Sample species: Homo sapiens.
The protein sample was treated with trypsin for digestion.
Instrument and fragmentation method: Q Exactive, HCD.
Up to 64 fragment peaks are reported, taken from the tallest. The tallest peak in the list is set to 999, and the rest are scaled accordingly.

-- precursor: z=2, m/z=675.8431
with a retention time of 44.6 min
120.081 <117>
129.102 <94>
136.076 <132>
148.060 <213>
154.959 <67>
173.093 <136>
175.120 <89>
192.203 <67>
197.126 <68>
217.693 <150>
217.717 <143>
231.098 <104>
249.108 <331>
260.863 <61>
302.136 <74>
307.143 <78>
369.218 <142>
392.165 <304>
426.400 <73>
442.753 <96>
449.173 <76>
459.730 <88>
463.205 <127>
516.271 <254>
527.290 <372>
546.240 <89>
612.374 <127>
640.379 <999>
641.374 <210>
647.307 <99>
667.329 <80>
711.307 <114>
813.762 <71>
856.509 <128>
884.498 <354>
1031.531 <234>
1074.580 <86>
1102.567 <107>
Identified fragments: 120.081 -> imm F, 148.060 -> y1+, 173.093 -> int AT, 231.098 -> y2-H2O+, 249.108 -> y2+, 302.136 -> y3-H2O+, 369.218 -> b6++, 392.165 -> int PFM(ox), 442.753 -> b7++, 449.173 -> y4-H2O+, 516.271 -> b8++, 527.290 -> b4+, 640.379 -> b5+, 647.307 -> y6-CH4SO+, 667.329 -> precursor-NH3++, 711.307 -> y6+, 856.509 -> a7+, 884.498 -> b7+, 1031.531 -> b8+, 1074.580 -> a9+, 1102.567 -> b9+
Top hit: IRQELPFM(ox)ATE
Match probability: 0.99
Runners-up: none
Molecular formula: C59H95N15O19S | Calculated mass: 1349.6649 Da | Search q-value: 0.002 | Species: Homo sapiens | Measured neutral mass: 1349.672 Da